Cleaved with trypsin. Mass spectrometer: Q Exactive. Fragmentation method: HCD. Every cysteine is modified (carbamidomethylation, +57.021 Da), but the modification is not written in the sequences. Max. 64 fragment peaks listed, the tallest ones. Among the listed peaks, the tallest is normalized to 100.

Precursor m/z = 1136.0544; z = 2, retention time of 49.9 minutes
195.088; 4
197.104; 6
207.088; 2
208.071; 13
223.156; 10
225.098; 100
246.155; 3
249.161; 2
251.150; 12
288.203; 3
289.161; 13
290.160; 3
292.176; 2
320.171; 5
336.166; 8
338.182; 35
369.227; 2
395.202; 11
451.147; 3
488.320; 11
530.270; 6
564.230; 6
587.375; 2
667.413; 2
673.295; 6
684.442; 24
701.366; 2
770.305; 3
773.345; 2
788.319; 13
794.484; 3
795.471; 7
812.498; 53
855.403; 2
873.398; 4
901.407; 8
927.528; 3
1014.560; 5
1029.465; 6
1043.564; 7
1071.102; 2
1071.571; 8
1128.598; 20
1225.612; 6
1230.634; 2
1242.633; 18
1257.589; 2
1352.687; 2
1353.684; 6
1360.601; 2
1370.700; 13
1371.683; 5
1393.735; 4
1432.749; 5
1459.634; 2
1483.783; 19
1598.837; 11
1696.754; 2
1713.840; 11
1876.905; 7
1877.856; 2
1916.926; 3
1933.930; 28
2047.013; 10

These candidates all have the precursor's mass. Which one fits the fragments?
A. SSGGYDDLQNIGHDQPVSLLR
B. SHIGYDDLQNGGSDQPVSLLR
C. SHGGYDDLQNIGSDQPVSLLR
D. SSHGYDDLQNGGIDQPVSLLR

Final answer: B, SHIGYDDLQNGGSDQPVSLLR. How many b and y ions match? 6 for A, 22 for B, 10 for C and 6 for D.

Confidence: 0.99
Peaks accounted for: 288.203 (y2+ +LR) | 488.320 (y4+ +SL) | 684.442 (y6+ +PV) | 812.498 (y7+ +Q) | 927.528 (y8+ +D) | 1014.560 (y9+ +S) | 1071.571 (y10+ +G) | 1128.598 (y11+ +G) | 1242.633 (y12+ +N) | 1370.700 (y13+ +Q) | 1483.783 (y14+ +L) | 1713.840 (y16+ +DD) | 1876.905 (y17+ +Y) | 1933.930 (y18+ +G) | 2047.013 (y19+ +I) | 225.098 (b2+ +SH) | 338.182 (b3+ +I) | 395.202 (b4+ +G) | 673.295 (b6+ +YD) | 788.319 (b7+ +D) | 901.407 (b8+ +L) | 1029.465 (b9+ +Q) | 667.413 (y6-NH3+) | 794.484 (y7-H2O+) | 795.471 (y7-NH3+) | 1225.612 (y12-NH3+) | 1352.687 (y13-H2O+) | 1353.684 (y13-NH3+) | 207.088 (b2-H2O+) | 320.171 (b3-H2O+) | 770.305 (b7-H2O+) | 197.104 (a2+) | 223.156 (internal HI-CO) | 251.150 (internal HI) | 451.147 (internal GYDD)